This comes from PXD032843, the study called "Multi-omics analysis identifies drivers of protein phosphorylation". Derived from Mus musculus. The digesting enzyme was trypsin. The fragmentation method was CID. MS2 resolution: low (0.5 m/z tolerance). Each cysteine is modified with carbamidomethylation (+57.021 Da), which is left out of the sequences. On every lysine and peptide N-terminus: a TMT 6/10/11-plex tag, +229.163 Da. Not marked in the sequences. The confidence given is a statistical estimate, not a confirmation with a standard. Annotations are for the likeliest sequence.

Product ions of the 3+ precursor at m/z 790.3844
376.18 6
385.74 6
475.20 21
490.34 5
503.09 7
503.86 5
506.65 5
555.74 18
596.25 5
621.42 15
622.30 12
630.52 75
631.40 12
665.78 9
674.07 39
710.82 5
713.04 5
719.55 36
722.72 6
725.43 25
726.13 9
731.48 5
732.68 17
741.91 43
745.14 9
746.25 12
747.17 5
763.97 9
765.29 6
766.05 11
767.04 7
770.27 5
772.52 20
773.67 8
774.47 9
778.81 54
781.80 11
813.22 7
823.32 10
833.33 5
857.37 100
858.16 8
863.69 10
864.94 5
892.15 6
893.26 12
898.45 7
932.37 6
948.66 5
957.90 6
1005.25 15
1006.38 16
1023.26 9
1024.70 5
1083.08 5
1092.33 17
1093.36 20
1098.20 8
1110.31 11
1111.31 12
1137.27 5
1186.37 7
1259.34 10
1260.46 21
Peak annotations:
ion	m/z
y3 +NWR	475.20
y6 +NGV	745.14
y11++	630.52
y12++ +S	674.07
b5	823.32
b15++	898.45
b17++ +VN	1005.25
b18++ +W	1098.20
y11-H2O++	621.42
b4-H3PO4	596.25
b5-H3PO4	725.43
b13-H3PO4++	763.97
b9-H3PO4++ or b8++	555.74
Best candidate: ALS[+79.9663]IESLSPTDNSNGVNWR
Confidence: 0.85
Formula: C95[13C]4H159N27[15N]O37P; Backbone bonds with an ion: 8 of 18; Source protein: StAR-related lipid transfer protein 13 (Stard13, Q923Q2); Organism: Mus musculus; Residues whose order the peaks leave open: A1-E5, S6-L7, P9-S13, N14-G15